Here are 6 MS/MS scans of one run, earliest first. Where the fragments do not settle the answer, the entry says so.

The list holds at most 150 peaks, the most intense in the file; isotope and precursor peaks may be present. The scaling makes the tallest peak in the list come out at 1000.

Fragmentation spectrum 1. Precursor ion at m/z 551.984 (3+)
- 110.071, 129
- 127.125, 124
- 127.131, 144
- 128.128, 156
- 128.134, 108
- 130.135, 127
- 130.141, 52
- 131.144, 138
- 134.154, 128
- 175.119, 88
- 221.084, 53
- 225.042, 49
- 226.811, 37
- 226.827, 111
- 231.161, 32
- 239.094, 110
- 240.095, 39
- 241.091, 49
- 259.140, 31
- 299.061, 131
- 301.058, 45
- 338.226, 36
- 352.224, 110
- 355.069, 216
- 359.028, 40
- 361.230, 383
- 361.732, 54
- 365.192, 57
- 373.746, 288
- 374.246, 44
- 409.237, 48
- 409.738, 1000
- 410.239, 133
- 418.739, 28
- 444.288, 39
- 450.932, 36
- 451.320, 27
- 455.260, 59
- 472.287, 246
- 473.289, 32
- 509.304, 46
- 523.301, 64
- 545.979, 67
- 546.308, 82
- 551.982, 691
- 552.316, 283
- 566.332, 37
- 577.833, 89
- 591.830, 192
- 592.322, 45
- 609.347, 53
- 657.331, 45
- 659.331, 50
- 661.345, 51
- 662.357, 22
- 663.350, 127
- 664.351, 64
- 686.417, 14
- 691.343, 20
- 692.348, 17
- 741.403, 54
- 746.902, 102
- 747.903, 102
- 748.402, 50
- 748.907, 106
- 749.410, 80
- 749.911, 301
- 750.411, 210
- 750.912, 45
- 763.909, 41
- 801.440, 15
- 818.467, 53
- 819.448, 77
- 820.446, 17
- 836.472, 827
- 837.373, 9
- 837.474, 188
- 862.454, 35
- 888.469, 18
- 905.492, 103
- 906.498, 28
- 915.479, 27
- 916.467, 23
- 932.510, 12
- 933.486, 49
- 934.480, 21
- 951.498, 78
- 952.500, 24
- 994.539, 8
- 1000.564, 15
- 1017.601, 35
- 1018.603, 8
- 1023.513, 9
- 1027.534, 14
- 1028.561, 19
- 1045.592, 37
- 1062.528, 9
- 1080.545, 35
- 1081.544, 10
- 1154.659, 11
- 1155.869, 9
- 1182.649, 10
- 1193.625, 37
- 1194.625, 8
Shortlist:
- (tmtpro)-RIEN(deam)GGLHPVTR: very high, 99%
Modifications: a TMTpro tag on the N-terminus and deamidation on N4
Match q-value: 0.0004
Neutral mass: 1652.930 Da
Order not fixed by the main ion series: P9-T11
Peak assignments: 175.12 y1; 472.29 y4; 609.35 y5; 836.47 y8; 418.74 y8(2+); 951.50 y9; 1080.55 y10; 1193.63 y11; 231.16 b1(2+); 352.22 b3(2+); 818.47 b4; 409.74 b4(2+); 932.51 b6; 1045.59 b7; 523.30 b7(2+); 1182.65 b8; 591.83 b8(2+); 259.14 y2-NH3; 455.26 y4-NH3; 592.32 y5-NH3; 819.45 y8-NH3; 933.49 y9-H2O; 1062.53 y10-H2O; 686.42 b3-NH3; 801.44 b4-NH3; 915.48 b6-NH3; 1028.56 b7-NH3; 1017.60 a7; 1154.66 a8; 545.98 precursor-H2O(3+); 546.31 precursor-NH3(3+); 551.98 precursor(3+); 365.19 internal GGLH; 110.07 immonium H; 127.13 reporter; 127.13 reporter; 128.13 reporter; 128.13 reporter; 130.14 reporter; 130.14 reporter; 131.14 reporter; 134.15 reporter; 410.24 b4(2+) M+1; 473.29 y4 M+1; 552.32 precursor(3+) M+1; 820.45 y8-NH3 M+1; 837.47 y8 M+1; 952.50 y9 M+1; 1018.60 a7 M+1; 1081.54 y10 M+1; 1194.63 y11 M+1

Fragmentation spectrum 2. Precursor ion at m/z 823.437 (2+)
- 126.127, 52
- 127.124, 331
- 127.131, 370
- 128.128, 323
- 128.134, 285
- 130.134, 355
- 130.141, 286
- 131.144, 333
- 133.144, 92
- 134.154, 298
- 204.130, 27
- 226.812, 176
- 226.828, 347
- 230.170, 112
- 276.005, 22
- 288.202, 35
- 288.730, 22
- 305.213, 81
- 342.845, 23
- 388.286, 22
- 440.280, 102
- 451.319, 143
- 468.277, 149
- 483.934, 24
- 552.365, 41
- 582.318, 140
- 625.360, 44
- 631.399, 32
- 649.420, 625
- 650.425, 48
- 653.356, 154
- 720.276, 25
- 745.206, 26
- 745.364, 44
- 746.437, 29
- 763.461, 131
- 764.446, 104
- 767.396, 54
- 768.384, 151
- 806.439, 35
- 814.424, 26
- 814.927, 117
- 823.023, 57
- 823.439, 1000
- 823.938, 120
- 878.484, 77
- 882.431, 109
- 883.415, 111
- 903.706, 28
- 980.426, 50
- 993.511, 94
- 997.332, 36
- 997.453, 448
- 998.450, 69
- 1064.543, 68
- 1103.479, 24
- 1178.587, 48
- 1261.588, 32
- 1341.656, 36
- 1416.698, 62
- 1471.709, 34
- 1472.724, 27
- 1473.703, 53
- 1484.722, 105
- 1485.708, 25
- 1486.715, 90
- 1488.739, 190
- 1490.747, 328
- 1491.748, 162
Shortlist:
- (tmtpro)-YNAN(deam)DNPTK(tmtpro): high, 95%
Modifications: a TMTpro tag on the N-terminus, deamidation on N4 and a TMTpro tag on K9
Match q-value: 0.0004
Neutral mass: 1644.859 Da
Order not fixed by the main ion series: none
Peak assignments: 451.32 y1; 552.37 y2; 649.42 y3; 763.46 y4; 878.48 y5; 993.51 y6; 1064.54 y7; 1178.59 y8; 468.28 b1; 582.32 b2; 653.36 b3; 768.38 b4; 883.42 b5; 997.45 b6; 631.40 y3-H2O; 746.44 y4-NH3; 980.43 b6-NH3; 440.28 a1; 625.36 a3; 814.42 precursor-H2O(2+); 814.93 precursor-NH3(2+); 823.44 precursor(2+); 305.21 whole tag; 126.13 reporter; 127.12 reporter; 127.13 reporter; 128.13 reporter; 128.13 reporter; 130.13 reporter; 130.14 reporter; 131.14 reporter; 133.14 reporter; 134.15 reporter; 650.43 y3 M+1; 823.94 precursor(2+) M+1; 998.45 b6 M+1

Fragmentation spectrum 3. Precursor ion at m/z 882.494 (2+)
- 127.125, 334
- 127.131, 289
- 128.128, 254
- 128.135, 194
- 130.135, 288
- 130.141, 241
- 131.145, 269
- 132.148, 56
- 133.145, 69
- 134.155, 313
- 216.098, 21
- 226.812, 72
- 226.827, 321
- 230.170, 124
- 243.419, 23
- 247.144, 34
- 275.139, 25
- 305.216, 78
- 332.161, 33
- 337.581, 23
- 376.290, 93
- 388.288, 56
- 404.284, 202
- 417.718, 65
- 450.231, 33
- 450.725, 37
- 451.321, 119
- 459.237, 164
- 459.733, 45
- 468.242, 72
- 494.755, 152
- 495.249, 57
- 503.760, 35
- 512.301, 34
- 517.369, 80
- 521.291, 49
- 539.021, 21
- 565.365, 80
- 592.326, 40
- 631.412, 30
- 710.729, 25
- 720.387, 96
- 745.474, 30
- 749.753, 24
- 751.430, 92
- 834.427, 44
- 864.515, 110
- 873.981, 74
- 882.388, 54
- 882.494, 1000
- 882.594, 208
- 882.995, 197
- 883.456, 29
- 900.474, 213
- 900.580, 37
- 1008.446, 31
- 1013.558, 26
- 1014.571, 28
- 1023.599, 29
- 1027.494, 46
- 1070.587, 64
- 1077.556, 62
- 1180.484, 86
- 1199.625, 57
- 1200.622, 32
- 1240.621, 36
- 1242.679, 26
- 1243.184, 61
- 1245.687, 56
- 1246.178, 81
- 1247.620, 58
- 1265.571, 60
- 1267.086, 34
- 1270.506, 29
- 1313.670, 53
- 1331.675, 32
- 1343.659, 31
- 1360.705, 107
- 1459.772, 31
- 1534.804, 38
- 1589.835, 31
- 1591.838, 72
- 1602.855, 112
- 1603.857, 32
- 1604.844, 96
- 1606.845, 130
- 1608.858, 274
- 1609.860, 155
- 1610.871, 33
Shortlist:
- (tmtpro)-VLNN(-nh3)GDLGENK(tmtpro): moderate, 70%
- none of these: very low, 30%
Neutral mass: 1762.973 Da
Peak assignments: 451.32 y1; 565.37 y2; 751.43 y4; 864.52 y5; 1247.62 y9; 1360.71 y10; 404.28 b1; 517.37 b2; 631.41 b3; 900.47 b6; 1013.56 b7; 1070.59 b8; 1199.63 b9; 1313.67 b10; 376.29 a1; 873.98 precursor-NH3(2+); 882.49 precursor(2+); 305.22 whole tag; 127.13 reporter; 127.13 reporter; 128.13 reporter; 128.14 reporter; 130.14 reporter; 130.14 reporter; 131.15 reporter; 132.15 reporter; 133.15 reporter; 134.16 reporter; 883.00 precursor(2+) M+1; 1200.62 b9 M+1

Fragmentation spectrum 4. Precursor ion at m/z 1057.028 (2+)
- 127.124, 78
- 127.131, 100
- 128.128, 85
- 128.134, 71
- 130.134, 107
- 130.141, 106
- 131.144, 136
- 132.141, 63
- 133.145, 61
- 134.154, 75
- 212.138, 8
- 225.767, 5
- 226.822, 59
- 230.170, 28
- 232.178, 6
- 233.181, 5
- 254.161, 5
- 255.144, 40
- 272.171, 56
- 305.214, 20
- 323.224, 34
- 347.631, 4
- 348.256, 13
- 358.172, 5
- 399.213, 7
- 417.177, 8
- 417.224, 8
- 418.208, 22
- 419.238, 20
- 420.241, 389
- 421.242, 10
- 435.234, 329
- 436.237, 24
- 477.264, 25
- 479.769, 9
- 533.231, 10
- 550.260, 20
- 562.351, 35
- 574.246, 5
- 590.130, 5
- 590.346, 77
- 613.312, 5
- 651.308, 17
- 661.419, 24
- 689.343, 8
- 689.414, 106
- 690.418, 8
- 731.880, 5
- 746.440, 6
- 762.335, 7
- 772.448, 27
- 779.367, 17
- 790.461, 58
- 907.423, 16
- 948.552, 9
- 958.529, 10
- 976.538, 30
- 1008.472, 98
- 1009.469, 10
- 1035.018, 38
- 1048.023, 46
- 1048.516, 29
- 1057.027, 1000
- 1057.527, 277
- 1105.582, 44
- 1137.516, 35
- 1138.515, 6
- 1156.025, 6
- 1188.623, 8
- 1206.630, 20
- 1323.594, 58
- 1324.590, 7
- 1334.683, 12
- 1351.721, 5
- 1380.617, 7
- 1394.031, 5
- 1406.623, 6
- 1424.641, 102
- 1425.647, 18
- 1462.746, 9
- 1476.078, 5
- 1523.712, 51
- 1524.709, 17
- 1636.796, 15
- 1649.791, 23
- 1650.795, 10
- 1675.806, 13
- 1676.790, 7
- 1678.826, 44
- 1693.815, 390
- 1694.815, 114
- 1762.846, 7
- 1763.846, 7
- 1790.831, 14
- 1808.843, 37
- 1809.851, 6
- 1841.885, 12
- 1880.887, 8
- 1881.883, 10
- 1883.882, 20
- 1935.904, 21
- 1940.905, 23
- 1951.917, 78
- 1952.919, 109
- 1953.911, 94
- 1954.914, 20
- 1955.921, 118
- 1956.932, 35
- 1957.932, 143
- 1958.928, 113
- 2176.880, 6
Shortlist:
- (tmtpro)-N(deam)GLVTWETQQTDYPR: very high, 99%
Modifications: a TMTpro tag on the N-terminus and deamidation on N1
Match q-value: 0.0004
Neutral mass: 2112.041 Da
Order not fixed by the main ion series: P14-R15
Peak assignments: 272.17 y2; 435.23 y3; 550.26 y4; 651.31 y5; 779.37 y6; 907.42 y7; 1008.47 y8; 1137.52 y9; 1323.59 y10; 1424.64 y11; 1523.71 y12; 1636.80 y13; 1693.82 y14; 420.24 b1; 477.26 b2; 590.35 b3; 689.41 b4; 790.46 b5; 976.54 b6; 1105.58 b7; 1206.63 b8; 1334.68 b9; 1462.75 b10; 1678.83 b12; 1841.89 b13; 254.16 y2-H2O; 255.14 y2-NH3; 417.22 y3-H2O; 418.21 y3-NH3; 533.23 y4-NH3; 762.34 y6-NH3; 1406.62 y11-H2O; 1675.81 y14-H2O; 772.45 b5-H2O; 958.53 b6-H2O; 1188.62 b8-H2O; 562.35 a3; 661.42 a4; 948.55 a6; 1048.02 precursor-H2O(2+); 1057.03 precursor(2+); 358.17 internal TQQ; 417.18 internal TWE; 305.21 whole tag; 127.12 reporter; 127.13 reporter; 128.13 reporter; 128.13 reporter; 130.13 reporter; 130.14 reporter; 131.14 reporter; 132.14 reporter; 133.15 reporter; 134.15 reporter; 421.24 b1 M+1; 436.24 y3 M+1; 690.42 b4 M+1; 1009.47 y8 M+1; 1048.52 precursor-H2O(2+) M+1; 1057.53 precursor(2+) M+1; 1138.52 y9 M+1; 1324.59 y10 M+1; 1425.65 y11 M+1; 1524.71 y12 M+1; 1694.82 y14 M+1

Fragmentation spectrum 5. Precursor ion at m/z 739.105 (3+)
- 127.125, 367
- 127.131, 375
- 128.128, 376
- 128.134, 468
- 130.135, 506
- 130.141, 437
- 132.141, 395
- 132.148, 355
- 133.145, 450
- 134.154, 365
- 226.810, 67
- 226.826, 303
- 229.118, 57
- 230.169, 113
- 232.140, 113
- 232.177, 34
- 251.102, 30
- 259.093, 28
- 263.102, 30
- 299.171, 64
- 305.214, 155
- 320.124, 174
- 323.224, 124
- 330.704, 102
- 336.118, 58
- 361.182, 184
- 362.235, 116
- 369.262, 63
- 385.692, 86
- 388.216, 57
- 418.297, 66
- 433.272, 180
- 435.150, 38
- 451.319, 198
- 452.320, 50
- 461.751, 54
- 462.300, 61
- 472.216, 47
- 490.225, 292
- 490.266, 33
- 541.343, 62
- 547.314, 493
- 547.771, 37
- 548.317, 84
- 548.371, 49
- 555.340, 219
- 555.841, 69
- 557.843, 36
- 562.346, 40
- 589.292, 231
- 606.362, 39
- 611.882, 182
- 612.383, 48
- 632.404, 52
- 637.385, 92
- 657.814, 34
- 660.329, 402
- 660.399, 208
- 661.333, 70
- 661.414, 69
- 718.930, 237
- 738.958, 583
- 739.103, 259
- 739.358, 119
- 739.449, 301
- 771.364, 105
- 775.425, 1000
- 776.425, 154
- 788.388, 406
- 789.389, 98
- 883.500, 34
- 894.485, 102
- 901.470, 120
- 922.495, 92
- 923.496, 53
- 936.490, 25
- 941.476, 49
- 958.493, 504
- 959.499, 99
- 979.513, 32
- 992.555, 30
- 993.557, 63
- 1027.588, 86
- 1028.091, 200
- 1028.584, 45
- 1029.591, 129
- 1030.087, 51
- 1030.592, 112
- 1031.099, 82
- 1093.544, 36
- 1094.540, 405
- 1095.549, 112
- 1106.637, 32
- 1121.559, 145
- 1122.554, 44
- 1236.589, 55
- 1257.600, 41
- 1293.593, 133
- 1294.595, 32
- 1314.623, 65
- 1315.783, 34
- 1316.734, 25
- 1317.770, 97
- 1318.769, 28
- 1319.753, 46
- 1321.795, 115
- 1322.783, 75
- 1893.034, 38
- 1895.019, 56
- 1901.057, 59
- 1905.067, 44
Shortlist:
- (tmtpro)-K(tmtpro)WWIVDAAGQ(deam)K(tmtpro): high, 90%
Modifications: a TMTpro tag on the N-terminus, a TMTpro tag on K1, deamidation on Q10 and a TMTpro tag on K11
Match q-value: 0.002
Source protein: Large ribosomal subunit protein uL13 (rplM, Q6MQH5)
Species: Bdellovibrio bacteriovorus
Neutral mass: 2214.293 Da
Order not fixed by the main ion series: G9-Q10
Peak assignments: 451.32 y1; 637.39 y3; 894.49 y6; 993.56 y7; 1106.64 y8; 369.26 b1(2+); 462.30 b2(2+); 555.34 b3(2+); 611.88 b4(2+); 661.41 b5(2+); 718.93 b6(2+); 739.10 precursor(3+); 305.21 whole tag; 127.13 reporter; 127.13 reporter; 128.13 reporter; 128.13 reporter; 130.14 reporter; 130.14 reporter; 132.14 reporter; 132.15 reporter; 133.15 reporter; 134.15 reporter; 452.32 y1 M+1; 555.84 b3(2+) M+1; 612.38 b4(2+) M+1

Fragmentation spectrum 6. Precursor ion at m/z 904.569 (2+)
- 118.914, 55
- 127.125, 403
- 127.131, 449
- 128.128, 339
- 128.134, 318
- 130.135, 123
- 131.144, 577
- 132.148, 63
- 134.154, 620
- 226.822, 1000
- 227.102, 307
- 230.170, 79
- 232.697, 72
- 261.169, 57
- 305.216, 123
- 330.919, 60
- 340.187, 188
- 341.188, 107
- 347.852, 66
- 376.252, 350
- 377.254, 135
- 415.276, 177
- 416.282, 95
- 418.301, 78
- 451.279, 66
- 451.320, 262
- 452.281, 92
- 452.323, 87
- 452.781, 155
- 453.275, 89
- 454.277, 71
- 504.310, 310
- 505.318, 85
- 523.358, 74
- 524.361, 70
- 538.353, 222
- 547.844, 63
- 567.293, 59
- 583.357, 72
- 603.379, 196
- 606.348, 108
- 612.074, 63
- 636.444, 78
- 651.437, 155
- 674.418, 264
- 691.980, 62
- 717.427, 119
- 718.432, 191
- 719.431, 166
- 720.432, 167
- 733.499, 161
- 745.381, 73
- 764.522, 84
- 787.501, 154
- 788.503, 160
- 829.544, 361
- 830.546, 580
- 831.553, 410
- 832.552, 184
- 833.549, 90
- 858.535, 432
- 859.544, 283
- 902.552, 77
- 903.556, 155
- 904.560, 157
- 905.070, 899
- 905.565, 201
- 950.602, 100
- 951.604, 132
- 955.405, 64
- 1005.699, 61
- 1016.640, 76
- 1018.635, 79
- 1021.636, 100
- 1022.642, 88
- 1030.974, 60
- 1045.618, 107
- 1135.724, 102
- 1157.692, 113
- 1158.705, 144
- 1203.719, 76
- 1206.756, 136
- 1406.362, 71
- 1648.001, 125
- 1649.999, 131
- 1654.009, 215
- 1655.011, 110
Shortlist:
- (tmtpro)-AQVALAWLLSK(tmtpro): very high, 99%
Modifications: a TMTpro tag on the N-terminus and a TMTpro tag on K11
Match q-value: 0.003
Neutral mass: 1807.123 Da
Order not fixed by the main ion series: none
Peak assignments: 451.32 y1; 538.35 y2; 651.44 y3; 764.52 y4; 950.60 y5; 1021.64 y6; 376.25 b1; 504.31 b2; 603.38 b3; 674.42 b4; 787.50 b5; 858.54 b6; 1157.69 b8; 830.55 a6; 305.22 whole tag; 127.13 reporter; 127.13 reporter; 128.13 reporter; 128.13 reporter; 130.14 reporter; 131.14 reporter; 132.15 reporter; 134.15 reporter; 377.25 b1 M+1; 452.32 y1 M+1; 505.32 b2 M+1; 831.55 a6 M+1; 832.55 a6 M+2; 833.55 a6 M+3; 859.54 b6 M+1; 1022.64 y6 M+1; 1158.71 b8 M+1

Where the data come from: Digestion: trypsin. MS/MS acquired on Orbitrap Fusion Lumos.